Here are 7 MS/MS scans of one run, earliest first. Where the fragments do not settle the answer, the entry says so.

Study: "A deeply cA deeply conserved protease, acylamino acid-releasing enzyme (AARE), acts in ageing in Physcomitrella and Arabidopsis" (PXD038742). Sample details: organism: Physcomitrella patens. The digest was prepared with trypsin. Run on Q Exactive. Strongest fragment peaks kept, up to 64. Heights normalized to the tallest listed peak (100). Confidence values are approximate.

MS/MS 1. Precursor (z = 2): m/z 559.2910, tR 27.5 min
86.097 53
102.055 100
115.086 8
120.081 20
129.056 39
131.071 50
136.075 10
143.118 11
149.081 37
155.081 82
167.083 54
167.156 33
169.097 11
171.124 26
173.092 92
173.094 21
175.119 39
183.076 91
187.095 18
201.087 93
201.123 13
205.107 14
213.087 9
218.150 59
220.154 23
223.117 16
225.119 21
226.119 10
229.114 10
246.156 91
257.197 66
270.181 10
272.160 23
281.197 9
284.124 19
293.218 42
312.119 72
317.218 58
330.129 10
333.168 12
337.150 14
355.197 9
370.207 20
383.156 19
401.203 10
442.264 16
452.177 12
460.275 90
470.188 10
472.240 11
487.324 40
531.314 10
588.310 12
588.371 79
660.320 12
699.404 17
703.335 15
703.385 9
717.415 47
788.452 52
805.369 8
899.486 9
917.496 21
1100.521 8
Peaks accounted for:
102.06 a1
201.09 b2
173.09 a2
183.08 b2-H2O
588.37 y6
312.12 b3-H2O
218.15 y2
317.22 y3
86.10 L/I immonium
788.45 y8
717.42 y7
487.32 y5
272.16 int(TGI)
917.50 y9
383.16 b4-H2O
699.40 y7-H2O
201.12 y2-NH3
401.20 int(ETGI)
270.18 int(GIV)
330.13 b3
899.49 y9-H2O
Possible identities: {"EAEAETGIVAK": "99%"}
Modified residues: none
Precursor error: +1.1 ppm
Backbone bonds with an ion: 7 of 10

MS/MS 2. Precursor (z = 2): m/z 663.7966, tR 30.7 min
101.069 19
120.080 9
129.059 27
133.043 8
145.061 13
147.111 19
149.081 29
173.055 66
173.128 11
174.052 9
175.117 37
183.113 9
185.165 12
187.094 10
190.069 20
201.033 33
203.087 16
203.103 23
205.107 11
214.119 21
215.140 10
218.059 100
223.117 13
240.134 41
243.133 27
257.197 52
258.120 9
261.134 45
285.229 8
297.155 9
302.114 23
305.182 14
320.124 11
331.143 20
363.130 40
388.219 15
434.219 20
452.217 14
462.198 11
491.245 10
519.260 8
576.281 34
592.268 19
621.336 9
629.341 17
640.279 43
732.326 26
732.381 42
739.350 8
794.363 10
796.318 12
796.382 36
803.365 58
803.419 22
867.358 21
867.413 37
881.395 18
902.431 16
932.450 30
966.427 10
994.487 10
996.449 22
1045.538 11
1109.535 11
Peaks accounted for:
218.06 b2
640.28 y6
867.41 y9
576.28 y6-CH4SO
932.45 y10-CH4SO
996.45 y10
214.12 int(GVG)
331.14 b3
147.11 y1
388.22 y4-CH4SO
305.18 y3
452.22 y4
1109.54 y11
1045.54 y11-CH4SO
133.04 C(cam) immonium
519.26 y5-CH4SO
739.35 y7
Possible identities: {"GC[Carbamidomethyl]LEAGVGMM[Oxidation]GTK": "95%"}
Modified residues: carbamidomethylation on C2 and oxidation on M10
Precursor error: +0.7 ppm
Backbone bonds with an ion: 8 of 12

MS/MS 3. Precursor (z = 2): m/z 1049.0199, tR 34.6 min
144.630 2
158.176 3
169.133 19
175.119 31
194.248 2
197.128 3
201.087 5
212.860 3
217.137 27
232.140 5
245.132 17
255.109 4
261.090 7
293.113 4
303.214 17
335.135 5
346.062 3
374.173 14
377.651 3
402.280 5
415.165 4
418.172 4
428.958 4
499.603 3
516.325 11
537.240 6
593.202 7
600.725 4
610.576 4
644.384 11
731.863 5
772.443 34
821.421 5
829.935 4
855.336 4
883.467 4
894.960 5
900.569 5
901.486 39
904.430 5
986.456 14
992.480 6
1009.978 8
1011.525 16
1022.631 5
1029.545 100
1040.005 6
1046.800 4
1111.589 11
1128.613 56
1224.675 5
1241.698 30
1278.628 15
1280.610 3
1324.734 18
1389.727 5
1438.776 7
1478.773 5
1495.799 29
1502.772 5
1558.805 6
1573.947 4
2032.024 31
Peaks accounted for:
1029.55 y8
1128.61 y9
901.49 y7
772.44 y6
175.12 y1
1241.70 y10
1495.80 y13-CH4SO
217.14 a2
1324.73 y11-CH4SO
303.21 y2
245.13 b2
1011.53 y8-H2O
374.17 b3
644.38 y5
1111.59 y9-NH3
516.33 y4
1438.78 y12-CH4SO
261.09 int(ME)
537.24 b4
1040.01 precursor-NH3++
335.14 int(YGN)
402.28 y3
1224.68 y10-NH3
904.43 b8-CH4SO
1502.77 y12
883.47 y7-H2O
855.34 b7
293.11 int(EY)
Possible identities: {"LMEYGNM[Oxidation]LVQEQQNVKR isolated at M+1": "99%"}
Modified residues: oxidation on M7
Backbone bonds with an ion: 14 of 16

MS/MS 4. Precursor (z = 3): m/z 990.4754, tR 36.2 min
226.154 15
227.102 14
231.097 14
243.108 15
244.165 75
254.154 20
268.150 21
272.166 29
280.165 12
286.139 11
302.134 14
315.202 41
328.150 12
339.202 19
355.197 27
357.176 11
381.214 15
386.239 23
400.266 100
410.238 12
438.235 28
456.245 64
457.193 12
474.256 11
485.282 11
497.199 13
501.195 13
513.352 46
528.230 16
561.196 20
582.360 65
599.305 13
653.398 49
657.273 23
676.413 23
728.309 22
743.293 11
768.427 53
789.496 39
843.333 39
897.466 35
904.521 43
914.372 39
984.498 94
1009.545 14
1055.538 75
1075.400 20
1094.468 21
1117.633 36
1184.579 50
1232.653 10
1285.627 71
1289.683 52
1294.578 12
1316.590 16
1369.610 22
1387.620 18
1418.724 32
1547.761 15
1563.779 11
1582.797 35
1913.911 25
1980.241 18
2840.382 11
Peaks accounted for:
984.50 y10
244.17 y2
1055.54 y11
1285.63 y13
582.36 y6
456.25 b5-H2O
768.43 y8
1184.58 y12
653.40 y7
315.20 y3
897.47 y9
1582.80 y16
355.20 b4-H2O
386.24 y4
657.27 int(PETEAE)
1369.61 b14-H2O
339.20 int(APVA)
1387.62 b14
1316.59 b13
528.23 int(PETEA)
226.15 y2-H2O
227.10 int(PE)
231.10 int(ET)
302.13 int(TEA)
599.31 int(PTVTEA)
328.15 int(TPE)
457.19 int(PETE)
474.26 b5
Possible identities: {"AVTTTPETEAEADAPTVTEASEDAPVAAPK": "90%"}
Modified residues: none
Precursor error: +0.2 ppm
Backbone bonds with an ion: 14 of 29

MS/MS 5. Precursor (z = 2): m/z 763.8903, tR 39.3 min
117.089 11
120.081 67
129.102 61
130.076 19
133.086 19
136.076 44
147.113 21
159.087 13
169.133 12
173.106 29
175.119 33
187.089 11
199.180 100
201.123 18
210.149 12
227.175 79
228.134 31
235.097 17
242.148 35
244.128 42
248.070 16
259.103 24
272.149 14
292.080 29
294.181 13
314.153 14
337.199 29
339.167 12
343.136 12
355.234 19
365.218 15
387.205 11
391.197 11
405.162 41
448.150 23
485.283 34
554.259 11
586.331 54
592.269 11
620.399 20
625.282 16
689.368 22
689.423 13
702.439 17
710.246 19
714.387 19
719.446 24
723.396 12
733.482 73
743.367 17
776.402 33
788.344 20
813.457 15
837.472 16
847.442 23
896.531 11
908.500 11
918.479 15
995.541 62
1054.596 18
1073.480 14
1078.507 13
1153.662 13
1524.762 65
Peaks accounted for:
199.18 a2
227.18 b2
120.08 F immonium
136.08 Y immonium
788.34 y6
625.28 y5
1073.48 y9
554.26 int(YDKF)
391.20 int(DKF)
592.27 y10-H2O++
Possible identities: {"ILVQDGIYDKFSE": "80%", "something unlisted": "20%"}

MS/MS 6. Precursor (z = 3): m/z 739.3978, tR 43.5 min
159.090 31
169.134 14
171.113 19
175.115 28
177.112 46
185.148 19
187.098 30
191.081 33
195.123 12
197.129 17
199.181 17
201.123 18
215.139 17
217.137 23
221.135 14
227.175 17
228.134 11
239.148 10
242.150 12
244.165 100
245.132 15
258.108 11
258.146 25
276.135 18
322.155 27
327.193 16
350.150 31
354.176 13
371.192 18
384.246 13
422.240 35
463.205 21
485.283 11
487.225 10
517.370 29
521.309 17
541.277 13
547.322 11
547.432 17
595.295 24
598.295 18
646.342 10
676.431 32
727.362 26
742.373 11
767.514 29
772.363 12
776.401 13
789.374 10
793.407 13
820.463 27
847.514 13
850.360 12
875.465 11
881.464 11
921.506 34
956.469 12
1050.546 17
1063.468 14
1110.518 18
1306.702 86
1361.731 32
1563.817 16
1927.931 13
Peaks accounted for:
422.24 y3
921.51 y8
1361.73 y12
820.46 y7
258.15 y2-NH3
171.11 b2
521.31 y4
1050.55 y9
354.18 b4-H2O
742.37 b7
Possible identities: {"GINSIQEIPTLETGEIVFQK": "90%"}
Modified residues: none
Precursor error: -0.9 ppm
Backbone bonds with an ion: 8 of 19

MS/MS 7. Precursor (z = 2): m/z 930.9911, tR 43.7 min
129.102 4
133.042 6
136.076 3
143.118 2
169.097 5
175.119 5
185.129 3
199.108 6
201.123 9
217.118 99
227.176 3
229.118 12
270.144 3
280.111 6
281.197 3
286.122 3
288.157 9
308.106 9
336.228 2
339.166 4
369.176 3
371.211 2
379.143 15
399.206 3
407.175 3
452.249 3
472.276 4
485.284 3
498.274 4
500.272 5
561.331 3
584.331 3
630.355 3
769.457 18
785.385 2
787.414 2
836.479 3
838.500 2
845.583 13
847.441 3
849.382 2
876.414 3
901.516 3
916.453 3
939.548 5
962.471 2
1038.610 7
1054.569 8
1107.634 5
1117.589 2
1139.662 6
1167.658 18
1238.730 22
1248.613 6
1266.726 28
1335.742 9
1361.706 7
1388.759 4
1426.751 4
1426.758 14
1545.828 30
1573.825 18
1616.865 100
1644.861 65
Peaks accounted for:
1616.87 a15
217.12 y2
1644.86 b15
1545.83 a14
1266.73 b12
1238.73 a12
1573.83 b14
1167.66 b11
769.46 b7
379.14 int(C[Carbamidomethyl]FA)
1426.76 b13
229.12 b2
201.12 a2
288.16 y3
308.11 int(C[Carbamidomethyl]F)
1054.57 b10
1361.71 y12
1139.66 a11
199.11 y2-H2O
280.11 int(C[Carbamidomethyl]F-CO)
133.04 C(cam) immonium
1248.61 y11
500.27 b5
169.10 int(AP)
498.27 int(PGMLV)
472.28 a5
584.33 b11++
286.12 int(PGM)
399.21 int(PGML)
369.18 b4-H2O
270.14 y3-H2O
407.18 int(VC[Carbamidomethyl]F)
227.18 int(II)
787.41 b14++
Possible identities: {"VETGIIRPGMLVC[Carbamidomethyl]FAPT": "99%"}
Modified residues: carbamidomethylation on C13
Precursor error: +2.1 ppm
Backbone bonds with an ion: 10 of 16